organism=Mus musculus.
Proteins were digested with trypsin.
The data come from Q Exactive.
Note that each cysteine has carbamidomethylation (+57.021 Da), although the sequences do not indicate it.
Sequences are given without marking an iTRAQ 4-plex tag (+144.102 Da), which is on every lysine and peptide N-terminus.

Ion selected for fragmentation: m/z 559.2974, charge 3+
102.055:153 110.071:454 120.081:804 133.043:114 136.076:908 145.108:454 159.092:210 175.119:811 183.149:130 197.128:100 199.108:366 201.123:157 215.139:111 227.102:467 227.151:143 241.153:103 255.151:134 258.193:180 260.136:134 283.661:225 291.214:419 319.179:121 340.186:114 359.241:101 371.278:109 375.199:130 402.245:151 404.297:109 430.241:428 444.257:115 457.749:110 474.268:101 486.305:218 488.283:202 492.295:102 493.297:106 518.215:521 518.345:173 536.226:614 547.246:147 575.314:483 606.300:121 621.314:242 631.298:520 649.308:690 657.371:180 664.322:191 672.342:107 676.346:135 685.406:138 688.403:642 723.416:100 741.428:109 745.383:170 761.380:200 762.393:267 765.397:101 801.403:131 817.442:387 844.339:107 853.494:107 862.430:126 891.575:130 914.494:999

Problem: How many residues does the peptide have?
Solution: Its length is 14 residues.

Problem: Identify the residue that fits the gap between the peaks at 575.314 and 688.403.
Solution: The match is leucine or isoleucine (L/I): gap 113.089, residue mass 113.084.

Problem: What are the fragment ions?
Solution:
  102.06 imm E
  133.04 imm C(cam)
  145.11 tag ion
  175.12 y1
  340.19 int LPE
  375.20 y3
  457.75 y8^2+
  488.28 y4
  518.22 b4-H2O
  536.23 b4
  575.31 y5
  621.31 a5
  631.30 b5-H2O
  649.31 b5
  688.40 y6
  762.39 b6
  817.44 y7
  914.49 y8

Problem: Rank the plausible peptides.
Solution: SCGSLLPELSLAER
Estimated probability: 99%

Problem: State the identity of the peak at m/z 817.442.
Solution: The peak at m/z 817.442 is the ion y7, which here means the last 7 residues (ELSLAER), charge 1+.

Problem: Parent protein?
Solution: Leucine-rich PPR motif-containing protein, mitochondrial (Lrpprc, Q6PB66), residues 128 to 141.

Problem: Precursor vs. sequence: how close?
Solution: Referenced to the computed m/z of 559.2984, the error is -1.7 ppm.